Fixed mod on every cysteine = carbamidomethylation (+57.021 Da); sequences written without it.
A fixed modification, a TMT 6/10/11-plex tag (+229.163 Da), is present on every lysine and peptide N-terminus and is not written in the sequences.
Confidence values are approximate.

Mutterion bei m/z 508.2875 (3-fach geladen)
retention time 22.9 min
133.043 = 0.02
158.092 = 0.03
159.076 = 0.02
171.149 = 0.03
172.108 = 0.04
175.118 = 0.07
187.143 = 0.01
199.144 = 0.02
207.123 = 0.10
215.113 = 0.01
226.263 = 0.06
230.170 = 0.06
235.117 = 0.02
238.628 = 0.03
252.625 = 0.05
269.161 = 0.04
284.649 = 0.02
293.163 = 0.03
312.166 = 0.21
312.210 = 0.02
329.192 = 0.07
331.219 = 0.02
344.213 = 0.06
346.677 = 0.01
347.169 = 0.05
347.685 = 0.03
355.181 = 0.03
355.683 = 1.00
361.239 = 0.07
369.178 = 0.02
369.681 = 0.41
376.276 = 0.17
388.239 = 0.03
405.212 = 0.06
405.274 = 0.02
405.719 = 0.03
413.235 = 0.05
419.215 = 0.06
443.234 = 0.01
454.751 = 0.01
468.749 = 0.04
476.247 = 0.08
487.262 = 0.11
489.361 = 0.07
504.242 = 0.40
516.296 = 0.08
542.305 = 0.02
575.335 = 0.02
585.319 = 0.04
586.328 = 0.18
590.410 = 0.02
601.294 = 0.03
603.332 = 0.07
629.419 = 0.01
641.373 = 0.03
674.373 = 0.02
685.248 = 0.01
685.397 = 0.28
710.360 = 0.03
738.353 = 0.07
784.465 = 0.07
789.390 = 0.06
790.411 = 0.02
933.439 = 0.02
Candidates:
* TGQSADSGTIK, probability 90%
Modified residues: only the fixed ones
Formula: C58[13C]8H113N15[15N]2O23
Theoretical neutral mass: 1521.8404 Da
Error: +0.2 ppm
Matched intensity: 14%
Bonds covered: 9 of 10
Source protein: Golgi-associated PDZ and coiled-coil motif-containing protein (GOPC, Q9HD26)
Organism: Homo sapiens
Neutral mass: 1521.841 Da
Identified fragments: 230.170 is intact tag; 331.219 is b(1); 376.276 is y(1); 388.239 is b(2); 489.361 is y(2); 516.296 is b(3); 575.335 is a(4); 585.319 is b(4)-H2O; 590.410 is y(3); 603.332 is b(4); 629.419 is y(4)-H2O; 674.373 is b(5); 789.390 is b(6); 933.439 is b(8)

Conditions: In terms of species, the sample is from Homo sapiens. Sample conditions: strain: SaOS-2; material: osteosarcoma cells; tmt mix: MST4 overexpression and empty vector control, three replicates each. Digestion was done with trypsin. Measured on Orbitrap Fusion (HCD).